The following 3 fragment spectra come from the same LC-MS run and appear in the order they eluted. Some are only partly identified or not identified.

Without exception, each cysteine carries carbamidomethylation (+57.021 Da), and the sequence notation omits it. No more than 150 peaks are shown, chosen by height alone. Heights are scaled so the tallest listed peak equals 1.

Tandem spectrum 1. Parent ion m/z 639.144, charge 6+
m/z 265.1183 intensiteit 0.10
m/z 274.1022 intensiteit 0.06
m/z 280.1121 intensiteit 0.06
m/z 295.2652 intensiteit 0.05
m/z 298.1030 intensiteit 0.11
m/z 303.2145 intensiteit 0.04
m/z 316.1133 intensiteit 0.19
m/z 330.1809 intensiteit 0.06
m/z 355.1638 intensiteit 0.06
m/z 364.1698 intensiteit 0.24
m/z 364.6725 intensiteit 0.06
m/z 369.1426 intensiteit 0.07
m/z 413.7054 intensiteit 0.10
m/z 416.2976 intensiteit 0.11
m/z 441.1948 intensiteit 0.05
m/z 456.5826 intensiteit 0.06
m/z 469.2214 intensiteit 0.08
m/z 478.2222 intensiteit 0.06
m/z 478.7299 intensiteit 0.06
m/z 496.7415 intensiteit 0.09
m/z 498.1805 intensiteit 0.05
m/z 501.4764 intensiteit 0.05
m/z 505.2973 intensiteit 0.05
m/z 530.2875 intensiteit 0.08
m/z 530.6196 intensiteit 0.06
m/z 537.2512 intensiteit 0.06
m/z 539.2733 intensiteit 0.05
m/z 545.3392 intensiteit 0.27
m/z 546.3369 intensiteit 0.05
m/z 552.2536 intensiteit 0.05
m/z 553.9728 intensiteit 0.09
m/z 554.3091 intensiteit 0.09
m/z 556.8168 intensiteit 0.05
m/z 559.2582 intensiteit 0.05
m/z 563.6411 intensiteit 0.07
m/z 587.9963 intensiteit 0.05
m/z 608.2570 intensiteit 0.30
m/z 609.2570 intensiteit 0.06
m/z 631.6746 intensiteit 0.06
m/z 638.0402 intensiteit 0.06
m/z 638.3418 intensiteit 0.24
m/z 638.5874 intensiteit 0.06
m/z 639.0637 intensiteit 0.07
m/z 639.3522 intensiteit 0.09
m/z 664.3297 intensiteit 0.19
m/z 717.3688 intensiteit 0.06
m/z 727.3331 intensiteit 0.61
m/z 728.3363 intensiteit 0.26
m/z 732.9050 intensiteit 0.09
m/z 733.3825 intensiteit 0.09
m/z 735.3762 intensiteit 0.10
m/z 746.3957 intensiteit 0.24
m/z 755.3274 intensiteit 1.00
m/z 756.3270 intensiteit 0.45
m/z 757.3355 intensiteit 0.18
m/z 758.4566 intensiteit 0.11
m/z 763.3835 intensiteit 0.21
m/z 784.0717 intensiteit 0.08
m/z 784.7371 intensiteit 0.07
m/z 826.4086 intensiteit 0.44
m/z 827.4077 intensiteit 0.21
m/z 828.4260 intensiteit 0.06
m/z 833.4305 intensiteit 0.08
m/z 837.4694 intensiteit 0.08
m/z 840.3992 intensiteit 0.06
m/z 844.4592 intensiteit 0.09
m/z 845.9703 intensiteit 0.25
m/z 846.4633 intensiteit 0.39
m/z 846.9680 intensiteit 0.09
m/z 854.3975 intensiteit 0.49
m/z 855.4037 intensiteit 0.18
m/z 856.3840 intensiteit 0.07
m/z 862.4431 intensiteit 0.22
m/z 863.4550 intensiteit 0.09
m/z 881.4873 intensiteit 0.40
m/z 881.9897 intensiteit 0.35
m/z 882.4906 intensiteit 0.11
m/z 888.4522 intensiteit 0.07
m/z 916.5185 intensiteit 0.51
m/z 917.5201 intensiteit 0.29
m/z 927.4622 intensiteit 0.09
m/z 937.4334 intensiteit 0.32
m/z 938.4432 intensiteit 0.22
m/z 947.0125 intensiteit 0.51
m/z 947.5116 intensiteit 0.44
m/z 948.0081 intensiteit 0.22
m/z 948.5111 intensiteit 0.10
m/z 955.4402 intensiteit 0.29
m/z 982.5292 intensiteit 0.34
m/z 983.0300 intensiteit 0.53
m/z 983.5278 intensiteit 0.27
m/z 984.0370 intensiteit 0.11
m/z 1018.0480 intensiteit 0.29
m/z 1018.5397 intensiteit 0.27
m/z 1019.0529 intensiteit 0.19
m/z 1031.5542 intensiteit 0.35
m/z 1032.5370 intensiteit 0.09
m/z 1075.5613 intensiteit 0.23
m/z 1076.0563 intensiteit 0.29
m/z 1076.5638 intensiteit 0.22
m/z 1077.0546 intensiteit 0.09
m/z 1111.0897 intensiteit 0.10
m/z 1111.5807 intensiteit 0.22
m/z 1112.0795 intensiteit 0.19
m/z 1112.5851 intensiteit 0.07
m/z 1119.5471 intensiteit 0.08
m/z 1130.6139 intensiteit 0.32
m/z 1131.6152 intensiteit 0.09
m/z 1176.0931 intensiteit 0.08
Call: SRCFGFVTYSSGEEADAAMAARPHVVDGTNVELKR via the M+2 peak
Confidence in the match: secure
Next best: none
Share of listed intensity explained: 64%
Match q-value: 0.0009
Organism: Salmo salar
Order taken from the database: S1-G5, Y9-E13, A21-V25, G28-T29, N30-V31, K34-R35
Peak labels:
| m/z | ion |
|---|---|
| 265.12 | internal TY |
| 274.10 | internal SGE |
| 298.10 | internal GEE-H2O |
| 303.21 | y2+ |
| 316.11 | internal GEE |
| 416.30 | y3+ |
| 469.22 | b8-H2O++ |
| 478.22 | b8++ |
| 545.34 | y4+ |
| 588.00 | y16+++ |
| 608.26 | b5+ |
| 609.26 | b5+ isotope |
| 631.67 | y17+++ |
| 717.37 | y20+++ |
| 727.33 | a6+ |
| 728.34 | a6+ isotope |
| 755.33 | b6+ |
| 756.33 | b6+ isotope |
| 757.34 | b6+ 2nd isotope |
| 758.46 | y6+ |
| 784.07 | y22+++ |
| 845.97 | y15++ |
| 854.40 | b7+ |
| 855.40 | b7+ isotope |
| 881.49 | y16++ |
| 881.99 | y16++ isotope |
| 882.49 | y16++ 2nd isotope |
| 916.52 | y8+ |
| 917.52 | y8+ isotope |
| 937.43 | b8-H2O+ |
| 938.44 | b8-H2O+ isotope |
| 947.01 | y17++ |
| 947.51 | y17++ isotope |
| 948.01 | y17++ 2nd isotope |
| 948.51 | y17++ 3rd isotope |
| 955.44 | b8+ |
| 982.53 | y18++ |
| 983.03 | y18++ isotope |
| 983.53 | y18++ 2nd isotope |
| 984.04 | y18++ 3rd isotope |
| 1018.05 | y19++ |
| 1031.55 | y9+ |
| 1075.56 | y20++ |
| 1076.06 | y20++ isotope |
| 1076.56 | y20++ 2nd isotope |
| 1111.09 | y21++ |
| 1130.61 | y10+ |
| 1131.62 | y10+ isotope |

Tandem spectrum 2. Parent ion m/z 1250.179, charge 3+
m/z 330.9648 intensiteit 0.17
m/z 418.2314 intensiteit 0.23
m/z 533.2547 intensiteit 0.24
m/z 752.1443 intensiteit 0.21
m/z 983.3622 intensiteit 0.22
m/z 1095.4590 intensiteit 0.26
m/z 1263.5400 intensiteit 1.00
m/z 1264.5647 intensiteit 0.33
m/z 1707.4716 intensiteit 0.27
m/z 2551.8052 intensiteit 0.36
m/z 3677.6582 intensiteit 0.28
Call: TITGCSLECPSNSYYEACGTACPASCSDLDAEAK via the M+3 peak
Confidence in the match: uncertain
Next best: none
Peak labels:
| m/z | ion |
|---|---|
| 418.23 | y4+ |
| 533.25 | y5+ |
| 1095.46 | y10+ |
| 1263.54 | y12+ |

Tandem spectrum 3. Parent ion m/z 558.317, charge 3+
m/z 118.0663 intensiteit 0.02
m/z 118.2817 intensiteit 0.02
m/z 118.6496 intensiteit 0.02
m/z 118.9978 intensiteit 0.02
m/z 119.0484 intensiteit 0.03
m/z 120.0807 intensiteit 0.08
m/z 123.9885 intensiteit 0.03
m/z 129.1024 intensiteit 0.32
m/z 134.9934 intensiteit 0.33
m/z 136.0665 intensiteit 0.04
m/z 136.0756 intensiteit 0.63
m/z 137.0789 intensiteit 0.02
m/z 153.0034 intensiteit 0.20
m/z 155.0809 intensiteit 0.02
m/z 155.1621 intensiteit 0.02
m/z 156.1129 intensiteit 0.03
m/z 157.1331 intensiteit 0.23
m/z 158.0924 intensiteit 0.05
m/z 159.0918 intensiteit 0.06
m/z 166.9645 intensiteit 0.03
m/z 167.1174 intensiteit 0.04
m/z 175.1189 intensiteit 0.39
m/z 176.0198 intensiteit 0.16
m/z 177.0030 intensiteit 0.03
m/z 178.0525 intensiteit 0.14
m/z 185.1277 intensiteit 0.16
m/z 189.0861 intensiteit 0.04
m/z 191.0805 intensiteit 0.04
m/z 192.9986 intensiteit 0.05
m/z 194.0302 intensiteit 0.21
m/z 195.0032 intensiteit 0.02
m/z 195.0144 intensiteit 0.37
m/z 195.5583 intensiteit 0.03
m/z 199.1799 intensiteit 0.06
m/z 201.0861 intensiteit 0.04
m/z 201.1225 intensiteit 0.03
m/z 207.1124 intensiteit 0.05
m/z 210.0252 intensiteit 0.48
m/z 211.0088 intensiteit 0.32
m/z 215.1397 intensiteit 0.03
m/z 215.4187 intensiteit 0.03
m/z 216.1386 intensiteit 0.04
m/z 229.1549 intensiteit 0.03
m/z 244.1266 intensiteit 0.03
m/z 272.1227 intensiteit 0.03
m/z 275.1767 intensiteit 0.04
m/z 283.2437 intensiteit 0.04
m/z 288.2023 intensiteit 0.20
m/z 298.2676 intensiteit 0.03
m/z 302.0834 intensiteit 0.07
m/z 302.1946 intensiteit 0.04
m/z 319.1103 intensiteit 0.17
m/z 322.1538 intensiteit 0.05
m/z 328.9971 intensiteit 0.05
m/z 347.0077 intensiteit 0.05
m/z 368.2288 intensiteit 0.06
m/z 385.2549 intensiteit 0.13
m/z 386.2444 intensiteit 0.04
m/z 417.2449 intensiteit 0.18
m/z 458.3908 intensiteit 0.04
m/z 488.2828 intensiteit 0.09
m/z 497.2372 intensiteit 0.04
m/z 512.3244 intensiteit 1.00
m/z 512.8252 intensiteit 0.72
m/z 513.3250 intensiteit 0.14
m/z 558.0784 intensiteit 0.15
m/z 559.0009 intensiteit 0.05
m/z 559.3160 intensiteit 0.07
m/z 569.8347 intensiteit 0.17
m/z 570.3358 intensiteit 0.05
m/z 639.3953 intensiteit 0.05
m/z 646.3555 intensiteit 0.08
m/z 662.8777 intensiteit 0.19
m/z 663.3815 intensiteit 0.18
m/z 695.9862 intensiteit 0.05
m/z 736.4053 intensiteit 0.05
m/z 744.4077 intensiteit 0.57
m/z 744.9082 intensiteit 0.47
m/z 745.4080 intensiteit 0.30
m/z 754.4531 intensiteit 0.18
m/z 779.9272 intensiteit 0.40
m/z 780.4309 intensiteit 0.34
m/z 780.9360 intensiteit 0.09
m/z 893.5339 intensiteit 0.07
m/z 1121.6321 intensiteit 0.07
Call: LAYWDIRGLAQPIR via the M+1 peak
Confidence in the match: secure
Next best: none
Share of listed intensity explained: 59%
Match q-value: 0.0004
Organism: Salmo salar
Order taken from the database: I6-R7, G8-Q11
Peak labels:
| m/z | ion |
|---|---|
| 136.08 | imm. Y |
| 137.08 | imm. Y isotope |
| 157.13 | a2+ |
| 158.09 | y1-NH3+ |
| 159.09 | imm. W |
| 167.12 | b2-H2O+ |
| 175.12 | y1+ |
| 185.13 | b2+ |
| 288.20 | y2+ |
| 368.23 | y3-NH3+ |
| 385.25 | y3+ |
| 512.32 | y9++ |
| 512.83 | y9++ isotope |
| 513.33 | y9++ 2nd isotope |
| 569.83 | y10++ |
| 570.34 | y10++ isotope |
| 662.88 | y11++ |
| 663.38 | y11++ isotope |
| 744.41 | y12++ |
| 744.91 | y12++ isotope |
| 745.41 | y12++ 2nd isotope |
| 754.45 | y7+ |
| 779.93 | y13++ |
| 780.43 | y13++ isotope |
| 780.94 | y13++ 2nd isotope |
| 893.53 | y8-NH3+ |
| 1121.63 | y10-NH3+ |

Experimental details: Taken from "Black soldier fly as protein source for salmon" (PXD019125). Taxon: Salmo salar. The study tested how diets with graded levels of black soldier fly larvae meal or paste, replacing part of the protein of a fishmeal and plant protein control diet, affect gut health, immune response and the skin mucus proteome of pre-smolt Atlantic salmon. Seven diets (two controls, three larvae meal levels, two larvae paste levels) were fed to triplicate tanks for seven weeks, and skin mucus from three fish per diet was analysed by label-free proteomics. The digestion used trypsin. MS2 spectra: HCD, acquired on Q Exactive.